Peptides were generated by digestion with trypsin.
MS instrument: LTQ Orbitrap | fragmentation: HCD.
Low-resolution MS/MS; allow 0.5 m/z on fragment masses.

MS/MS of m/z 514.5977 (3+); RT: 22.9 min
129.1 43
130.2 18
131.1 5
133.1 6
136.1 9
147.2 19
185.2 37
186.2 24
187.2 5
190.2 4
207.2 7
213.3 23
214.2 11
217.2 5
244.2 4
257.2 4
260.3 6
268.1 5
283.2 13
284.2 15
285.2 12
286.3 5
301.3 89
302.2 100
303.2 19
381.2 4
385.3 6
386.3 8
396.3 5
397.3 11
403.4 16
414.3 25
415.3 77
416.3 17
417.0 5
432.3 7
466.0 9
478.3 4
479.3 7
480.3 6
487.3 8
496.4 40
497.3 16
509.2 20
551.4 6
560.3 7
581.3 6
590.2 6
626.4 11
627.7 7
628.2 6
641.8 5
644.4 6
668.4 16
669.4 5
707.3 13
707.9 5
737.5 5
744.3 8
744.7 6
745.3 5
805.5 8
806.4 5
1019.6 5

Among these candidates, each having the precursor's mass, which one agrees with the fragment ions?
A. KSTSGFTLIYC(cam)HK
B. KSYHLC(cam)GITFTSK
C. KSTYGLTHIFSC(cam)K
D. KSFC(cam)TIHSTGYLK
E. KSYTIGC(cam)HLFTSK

Answer D: KSFC(cam)TIHSTGYLK.

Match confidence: very strong
Marked peaks:
- 129.1: y(1)-H2O
- 136.1: immonium Y
- 147.2: y(1)
- 260.3: y(2)
- 403.4: y(7)²⁺
- 466.0: b(12)³⁺ or y(12)-H2O³⁺
- 560.3: b(10)²⁺
- 581.3: y(5)
- 590.2: y(10)²⁺
- 641.8: b(11)²⁺
- 668.4: y(6)
- 669.4: y(6)+i
- 707.3: y(12)²⁺
- 737.5: b(6)
- 805.5: y(7)
- 806.4: y(7)+i
- 1019.6: y(9)